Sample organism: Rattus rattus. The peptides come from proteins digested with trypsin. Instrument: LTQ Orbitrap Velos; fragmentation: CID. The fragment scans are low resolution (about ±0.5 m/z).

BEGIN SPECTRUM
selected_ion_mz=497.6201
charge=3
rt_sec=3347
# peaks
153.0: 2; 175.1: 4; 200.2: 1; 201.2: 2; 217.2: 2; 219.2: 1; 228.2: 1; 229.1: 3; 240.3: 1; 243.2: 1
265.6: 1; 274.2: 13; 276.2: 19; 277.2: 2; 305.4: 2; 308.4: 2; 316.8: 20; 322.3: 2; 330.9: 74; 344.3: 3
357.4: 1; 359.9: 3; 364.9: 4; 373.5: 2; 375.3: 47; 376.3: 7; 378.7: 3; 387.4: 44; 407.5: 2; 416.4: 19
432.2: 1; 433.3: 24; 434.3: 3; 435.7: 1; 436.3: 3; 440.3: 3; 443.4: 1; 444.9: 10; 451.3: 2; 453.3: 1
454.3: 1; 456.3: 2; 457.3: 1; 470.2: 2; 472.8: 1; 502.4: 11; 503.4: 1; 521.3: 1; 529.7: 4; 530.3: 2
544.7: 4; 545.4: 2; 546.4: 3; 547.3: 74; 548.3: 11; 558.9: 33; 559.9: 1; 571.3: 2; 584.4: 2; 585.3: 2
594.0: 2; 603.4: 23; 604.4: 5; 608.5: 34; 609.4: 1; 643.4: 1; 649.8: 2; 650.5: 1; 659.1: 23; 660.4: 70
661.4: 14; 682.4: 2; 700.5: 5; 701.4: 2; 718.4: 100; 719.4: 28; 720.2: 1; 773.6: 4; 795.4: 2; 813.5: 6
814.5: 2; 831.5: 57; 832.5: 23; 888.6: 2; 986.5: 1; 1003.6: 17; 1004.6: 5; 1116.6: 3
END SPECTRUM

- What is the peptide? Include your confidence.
  (itraq8)-QNLLDDLVTR - 99%

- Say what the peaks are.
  [(718.4, "y(6)"), (547.3, "b(2)"), (330.9, "b(3)²⁺"), (660.4, "b(3)"), (831.5, "y(7)"), (375.3, "y(3)"), (387.4, "b(4)²⁺"), (608.5, "b(8)²⁺"), (558.9, "b(7)²⁺"), (719.4, "y(6) isotope"), (433.3, "b(1)"), (832.5, "y(7) isotope"), (659.1, "b(9)²⁺"), (603.4, "y(5)"), (416.4, "y(7)²⁺"), (276.2, "y(2)"), (1003.6, "b(6)"), (661.4, "b(3) isotope"), (274.2, "b(2)²⁺"), (548.3, "b(2) isotope"), (502.4, "b(6)²⁺"), (444.9, "b(5)²⁺"), (376.3, "y(3) isotope"), (813.5, "y(7)-H2O"), (1004.6, "b(6) isotope"), (604.4, "y(5) isotope"), (700.5, "y(6)-H2O"), (175.1, "y(1)"), (773.6, "b(4)"), (1116.6, "b(7)"), (434.3, "b(1) isotope"), (359.9, "y(6)²⁺"), (888.6, "b(5)"), (701.4, "y(6)-H2O isotope")]

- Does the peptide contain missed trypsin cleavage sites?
  None present.

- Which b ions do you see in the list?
  b1, b2, b3, b4, b5, b6, b7, b8 and b9.